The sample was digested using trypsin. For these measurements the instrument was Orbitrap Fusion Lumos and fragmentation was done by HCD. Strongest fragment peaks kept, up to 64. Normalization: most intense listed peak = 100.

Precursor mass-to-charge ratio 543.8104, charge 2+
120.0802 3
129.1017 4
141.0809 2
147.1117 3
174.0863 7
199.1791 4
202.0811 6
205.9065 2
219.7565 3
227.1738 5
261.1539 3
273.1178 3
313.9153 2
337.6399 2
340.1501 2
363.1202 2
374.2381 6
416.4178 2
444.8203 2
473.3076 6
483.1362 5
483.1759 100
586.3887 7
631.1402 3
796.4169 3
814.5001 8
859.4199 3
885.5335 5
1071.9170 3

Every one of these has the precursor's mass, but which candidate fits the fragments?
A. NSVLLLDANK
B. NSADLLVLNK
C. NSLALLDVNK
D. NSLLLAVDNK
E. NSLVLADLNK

B (NSADLLVLNK).

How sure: high, 99%
Matched peaks:
m/z 147.1117: y1+
m/z 261.1539: y2+
m/z 374.2381: y3+
m/z 473.3076: y4+
m/z 586.3887: y5+
m/z 814.5001: y7+
m/z 885.5335: y8+
m/z 202.0811: b2+
m/z 273.1178: b3+
m/z 129.1017: y1-H2O+
m/z 174.0863: a2+